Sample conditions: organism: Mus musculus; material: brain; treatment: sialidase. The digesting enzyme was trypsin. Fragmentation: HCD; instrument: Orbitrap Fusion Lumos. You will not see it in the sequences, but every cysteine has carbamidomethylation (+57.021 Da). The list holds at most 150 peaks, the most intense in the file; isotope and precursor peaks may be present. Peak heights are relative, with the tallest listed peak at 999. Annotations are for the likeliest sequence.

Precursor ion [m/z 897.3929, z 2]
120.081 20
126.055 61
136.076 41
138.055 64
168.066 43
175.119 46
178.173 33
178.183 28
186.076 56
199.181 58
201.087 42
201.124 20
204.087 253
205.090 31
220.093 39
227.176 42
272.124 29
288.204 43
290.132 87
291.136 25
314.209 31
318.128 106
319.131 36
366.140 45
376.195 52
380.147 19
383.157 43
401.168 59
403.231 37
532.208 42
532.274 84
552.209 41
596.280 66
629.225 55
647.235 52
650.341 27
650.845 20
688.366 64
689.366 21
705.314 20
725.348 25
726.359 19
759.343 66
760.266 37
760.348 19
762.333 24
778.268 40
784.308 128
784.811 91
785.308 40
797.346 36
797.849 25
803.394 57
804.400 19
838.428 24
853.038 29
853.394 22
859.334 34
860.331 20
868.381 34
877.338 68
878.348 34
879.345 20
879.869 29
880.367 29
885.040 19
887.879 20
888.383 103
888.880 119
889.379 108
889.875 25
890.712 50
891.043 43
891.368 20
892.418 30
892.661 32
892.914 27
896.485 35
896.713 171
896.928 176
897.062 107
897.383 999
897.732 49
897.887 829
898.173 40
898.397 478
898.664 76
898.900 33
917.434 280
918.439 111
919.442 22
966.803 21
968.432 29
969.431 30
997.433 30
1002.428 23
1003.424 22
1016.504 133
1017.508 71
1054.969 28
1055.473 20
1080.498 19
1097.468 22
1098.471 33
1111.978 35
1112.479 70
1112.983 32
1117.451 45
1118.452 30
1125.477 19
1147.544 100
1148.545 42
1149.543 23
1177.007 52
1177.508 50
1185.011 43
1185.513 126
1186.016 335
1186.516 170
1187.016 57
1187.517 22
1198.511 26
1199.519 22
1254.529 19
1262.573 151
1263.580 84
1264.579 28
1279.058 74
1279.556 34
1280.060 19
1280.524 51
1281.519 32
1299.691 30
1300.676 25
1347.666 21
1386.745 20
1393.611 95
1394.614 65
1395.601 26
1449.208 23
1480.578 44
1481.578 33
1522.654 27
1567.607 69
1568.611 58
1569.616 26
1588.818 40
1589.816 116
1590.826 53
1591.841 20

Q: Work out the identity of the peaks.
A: y1 +R at 175.12 | y2 +L at 288.20 | y3 +D at 403.23 | y4 +E at 532.27 | y6 +GV at 688.37 | y7 +D at 803.39 | y8 +N at 917.43 | y9 +V at 1016.50 | y10 +M at 1147.54 | y11 +D at 1262.57 | y12 +M at 1393.61 | y13 +Q[Deamidated] at 1522.65 | y14++ +A at 797.35 | b2 +EA at 201.09 | b3 +A at 272.12 | b4 +Q[Deamidated] at 401.17 | b5 +M at 532.21 | b6 +D at 647.24 | b8 +MV at 877.34 | b4-H2O at 383.16 | b6-H2O at 629.23 | b7-H2O at 760.27 | b8-H2O at 859.33 | prec-H2O++ at 888.38 | y6 isotope at 689.37 | y14++ isotope at 797.85 | y7 isotope at 804.40 | b8-H2O isotope at 860.33 | b8 isotope at 878.35 | b8 2nd isotope at 879.35 | prec-H2O++ isotope at 888.88 | prec-H2O++ 2nd isotope at 889.38 | prec-H2O++ 3rd isotope at 889.88 | y8 isotope at 918.44 | y8 2nd isotope at 919.44 | y9 isotope at 1017.51 | y10 isotope at 1148.55 | y10 2nd isotope at 1149.54 | y11 isotope at 1263.58 | y11 2nd isotope at 1264.58 | y12 isotope at 1394.61

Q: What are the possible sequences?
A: EAAQ[Deamidated]MDMVNDGVEDLR
P(correct): 0.99

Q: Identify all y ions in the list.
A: y1, y2, y3, y4, y6, y7, y8, y9, y10, y11, y12, y13 and y14.

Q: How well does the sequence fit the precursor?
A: By calculation the m/z is 897.3877, which means an error of +5.8 ppm.

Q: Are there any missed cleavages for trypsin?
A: Zero missed sites.

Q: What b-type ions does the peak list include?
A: b2, b3, b4, b5, b6 and b8.